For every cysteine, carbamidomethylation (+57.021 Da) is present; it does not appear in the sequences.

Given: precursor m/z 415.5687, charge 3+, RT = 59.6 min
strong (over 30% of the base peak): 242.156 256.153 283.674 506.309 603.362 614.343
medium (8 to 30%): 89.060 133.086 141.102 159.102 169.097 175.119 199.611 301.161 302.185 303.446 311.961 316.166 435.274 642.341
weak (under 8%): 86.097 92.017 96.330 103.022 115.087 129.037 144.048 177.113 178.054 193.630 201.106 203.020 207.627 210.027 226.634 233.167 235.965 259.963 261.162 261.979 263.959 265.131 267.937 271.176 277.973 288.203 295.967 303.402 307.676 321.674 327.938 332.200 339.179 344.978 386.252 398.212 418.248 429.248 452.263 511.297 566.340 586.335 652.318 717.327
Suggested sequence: SGRLPMPAFLR (0.99)
Mods: none
Elemental formula: C56H93N17O13S
Theoretical neutral mass: 1243.6859 Da
Mass error: -1.3 ppm
Explained intensity: 55%
Source protein: Serine/arginine repetitive matrix protein 2 (Dvir\GJ13409, B4LBE3)
Taxon: Drosophila virilis
Neutral mass: 1243.684 Da
Interpreted peaks: imm. L/I at 86.097 | internal PA-CO at 141.102 | internal PA at 169.097 | y1 at 175.119 | b4++ at 207.627 | internal FL-CO at 233.167 | b5++ at 256.153 | internal FL at 261.162 | y2-NH3 at 271.176 | y2 at 288.203 | b3 at 301.161 | y5++ at 302.185 | internal PAF at 316.166 | b6++ at 321.674 | internal AFL at 332.200 | y3-NH3 at 418.248 | internal PAFL at 429.248 | y3 at 435.274 | y4 at 506.309 | b5 at 511.297 | y5-NH3 at 586.335 | y5 at 603.362 | a6 at 614.343 | b6 at 642.341

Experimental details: Sample species: Drosophila virilis. Sample details: treatment: FLAG-only control pull-down; extract: anti-FLAG affinity purification, on-bead tryptic digest. The sample was digested using trypsin. Fragmentation: HCD; instrument: Q Exactive HF.